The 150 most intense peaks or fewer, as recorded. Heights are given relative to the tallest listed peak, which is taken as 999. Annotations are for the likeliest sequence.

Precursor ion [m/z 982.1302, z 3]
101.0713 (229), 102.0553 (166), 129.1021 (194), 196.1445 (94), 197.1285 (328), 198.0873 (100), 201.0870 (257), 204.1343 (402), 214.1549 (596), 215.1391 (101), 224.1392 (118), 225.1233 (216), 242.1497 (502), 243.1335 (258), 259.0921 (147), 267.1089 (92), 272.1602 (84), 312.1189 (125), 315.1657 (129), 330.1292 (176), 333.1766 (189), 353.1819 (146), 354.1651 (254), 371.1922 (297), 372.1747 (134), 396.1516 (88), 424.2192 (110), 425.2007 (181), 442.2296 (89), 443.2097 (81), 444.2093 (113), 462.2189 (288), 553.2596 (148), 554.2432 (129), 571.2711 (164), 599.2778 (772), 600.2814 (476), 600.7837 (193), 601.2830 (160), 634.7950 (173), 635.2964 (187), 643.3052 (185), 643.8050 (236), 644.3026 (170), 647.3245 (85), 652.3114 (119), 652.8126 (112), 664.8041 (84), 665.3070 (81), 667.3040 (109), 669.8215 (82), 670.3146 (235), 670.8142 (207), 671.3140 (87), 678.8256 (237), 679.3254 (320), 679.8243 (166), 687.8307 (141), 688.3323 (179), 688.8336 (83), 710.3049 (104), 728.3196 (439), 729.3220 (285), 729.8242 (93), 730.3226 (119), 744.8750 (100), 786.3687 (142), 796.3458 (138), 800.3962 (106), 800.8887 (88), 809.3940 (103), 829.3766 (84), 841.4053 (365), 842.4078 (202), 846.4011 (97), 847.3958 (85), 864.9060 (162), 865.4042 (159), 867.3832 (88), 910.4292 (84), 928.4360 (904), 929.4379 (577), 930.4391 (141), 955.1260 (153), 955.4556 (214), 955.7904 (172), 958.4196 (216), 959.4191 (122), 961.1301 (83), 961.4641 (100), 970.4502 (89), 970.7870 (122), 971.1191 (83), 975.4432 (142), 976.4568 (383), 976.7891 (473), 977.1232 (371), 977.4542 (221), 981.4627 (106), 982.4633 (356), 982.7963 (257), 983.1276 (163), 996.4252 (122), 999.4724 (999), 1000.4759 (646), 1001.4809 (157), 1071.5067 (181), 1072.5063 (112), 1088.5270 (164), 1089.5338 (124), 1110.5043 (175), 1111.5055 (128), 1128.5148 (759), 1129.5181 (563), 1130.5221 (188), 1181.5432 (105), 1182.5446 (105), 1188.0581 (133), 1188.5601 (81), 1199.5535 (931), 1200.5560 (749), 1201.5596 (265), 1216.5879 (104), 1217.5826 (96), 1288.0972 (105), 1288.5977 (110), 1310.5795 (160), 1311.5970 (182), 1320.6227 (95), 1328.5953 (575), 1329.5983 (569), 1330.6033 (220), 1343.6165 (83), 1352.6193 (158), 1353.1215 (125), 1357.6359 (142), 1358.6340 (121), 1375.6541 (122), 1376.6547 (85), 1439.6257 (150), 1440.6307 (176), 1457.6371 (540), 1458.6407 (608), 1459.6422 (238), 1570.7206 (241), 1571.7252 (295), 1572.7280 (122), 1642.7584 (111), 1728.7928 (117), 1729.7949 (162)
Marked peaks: y9 = 999.4724, y11 = 1199.5535, y8 = 928.4360, y5 = 599.2778, y10 = 1128.5148, y11 M+1 = 1200.5560, y9 M+1 = 1000.4759, y13 M+1 = 1458.6407, a2 = 214.1549, y8 M+1 = 929.4379, y12 = 1328.5953, y12 M+1 = 1329.5983, y10 M+1 = 1129.5181, y13 = 1457.6371, b2 = 242.1497, y5 M+1 = 600.2814, precursor-NH3+++ M+1 = 976.7891, y6 = 728.3196, y2 = 204.1343, precursor-NH3+++ = 976.4568, precursor-NH3+++ M+2 = 977.1232, y7 = 841.4053, b12-H2O++ M+1 = 679.3254, b3 = 371.1922, y14 M+1 = 1571.7252, y4 = 462.2189, y6 M+1 = 729.3220, y11 M+2 = 1201.5596, LE internal = 243.1335, EA internal = 201.0870, b3-NH3 = 354.1651, y14 = 1570.7206, y13 M+2 = 1459.6422, b12-H2O++ = 678.8256, b11-NH3++ = 643.8050, a1 = 101.0713, precursor-NH3+++ M+3 = 977.4542, y12 M+2 = 1330.6033, b2-NH3 = 225.1233, b8-NH3 = 958.4196, y7 M+1 = 842.4078, y1-H2O = 129.1021, y3 = 333.1766, y10 M+2 = 1130.5221, b11-H2O++ = 643.3052, b4-NH3 = 425.2007, b9-NH3 = 1071.5067, b12++ M+1 = 688.3323, y13-H2O M+1 = 1440.6307, EAE internal = 330.1292, y10-H2O = 1110.5043, b11-NH3++ M+1 = 644.3026, Imm-E = 102.0553, b12-H2O++ M+2 = 679.8243, b5 = 571.2711, b9 = 1088.5270, y16++ = 864.9060, y16 M+1 = 1729.7949, y5 M+2 = 601.2830, y12-H2O = 1310.5795, y16++ M+1 = 865.4042, y9 M+2 = 1001.4809, y13-H2O = 1439.6257, b5-H2O = 553.2596, EE internal = 259.0921, b3-H2O = 353.1819, b12-NH3 = 1357.6359, b8 = 975.4432, y8 M+2 = 930.4391, b12++ = 687.8307, LEE internal = 372.1747, y3-H2O = 315.1657, b5-NH3 = 554.2432, y10-H2O M+1 = 1111.5055, EAE-H2O internal = 312.1189, b9 M+1 = 1089.5338, y14 M+2 = 1572.7280, b8-NH3 M+1 = 959.4191, b12-NH3 M+1 = 1358.6340, b11++ = 652.3114, y6 M+2 = 730.3226, b2-H2O = 224.1392, y16 = 1728.7928, y4-H2O = 444.2093, b11++ M+1 = 652.8126, b9-NH3 M+1 = 1072.5063, b4-H2O = 424.2192, y11-H2O M+1 = 1182.5446, y11-H2O = 1181.5432, b10 = 1216.5879, y6-H2O = 710.3049, LE-CO internal = 215.1391, b7 = 846.4011, b10 M+1 = 1217.5826, EH internal = 267.1089, b4 = 442.2296, EHE internal = 396.1516, y12++ = 664.8041, b7-NH3 = 829.3766, y8-H2O = 910.4292, SAL internal = 272.1602, b12++ M+2 = 688.8336, y12++ M+1 = 665.3070, LEAE internal = 443.2097
Assignment: QLEAEKM(+15.99)ELQSALEEAEASLEHEEGK
Match probability: 0.99
Formula: C122H198N32O50S; Calculated monoisotopic mass: 2943.3655 Da; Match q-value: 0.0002; Source protein: Myosin-7 (MYH7, P12883); Residues: 1532-1557; Organism: Homo sapiens; Neutral mass: 2943.369 Da; Order taken from the database: Q1-L2, K6-M7, G25-K26

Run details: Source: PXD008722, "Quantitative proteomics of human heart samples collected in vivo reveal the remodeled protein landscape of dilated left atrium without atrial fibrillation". The material is from Homo sapiens. Protease for the digest: trypsin. Acquired on Q Exactive with HCD.